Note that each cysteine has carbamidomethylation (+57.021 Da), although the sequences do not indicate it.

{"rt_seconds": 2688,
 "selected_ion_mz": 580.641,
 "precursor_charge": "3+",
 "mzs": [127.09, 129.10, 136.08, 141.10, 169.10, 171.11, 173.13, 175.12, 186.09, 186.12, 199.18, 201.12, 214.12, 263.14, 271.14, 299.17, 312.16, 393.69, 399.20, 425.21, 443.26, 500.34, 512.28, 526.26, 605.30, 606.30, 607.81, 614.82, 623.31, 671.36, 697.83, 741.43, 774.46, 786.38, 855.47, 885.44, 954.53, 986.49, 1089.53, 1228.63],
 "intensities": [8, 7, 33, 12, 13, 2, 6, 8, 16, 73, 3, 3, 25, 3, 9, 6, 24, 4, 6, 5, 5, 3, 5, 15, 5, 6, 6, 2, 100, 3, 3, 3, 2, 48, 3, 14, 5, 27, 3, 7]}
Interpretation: NVGQIK[GG]TVYPTSYR, 99%
Intensity explained: 88%
From protein: DNA replication factor Cdt1 (Cdt1, Q8R4E9)
Position in protein: 248-261
Observed mass: 1738.901 Da
Peak labels: 623.31 y5+; 186.12 a2+; 786.38 y6+; 136.08 Y immonium; 986.49 y8+; 214.12 b2+; 312.16 y5++; 186.09 GQ internal; 526.26 y4+; 885.44 y7+; 271.14 b3+; 175.12 y1+; 1228.63 y9+; 399.20 b4+; 606.30 y9-NH3++; 173.13 TV-CO internal; 299.17 GQI internal; 512.28 b5+; 443.26 K[GG]TV internal; 425.21 y3+; 605.30 y5-H2O+; 954.53 b8+; 393.69 y6++; 263.14 VY internal; 855.47 b7+; 671.36 y10++; 201.12 TV internal; 614.82 y9++

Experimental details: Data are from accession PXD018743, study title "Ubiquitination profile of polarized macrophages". organism=Mus musculus. Sample details: material: macrophages; treatment: interleukin-4; extract: K-ε-GG ubiquitin remnant peptide enrichment. Proteolysis: trypsin. Fragmentation was carried out by HCD, with Q Exactive as the instrument.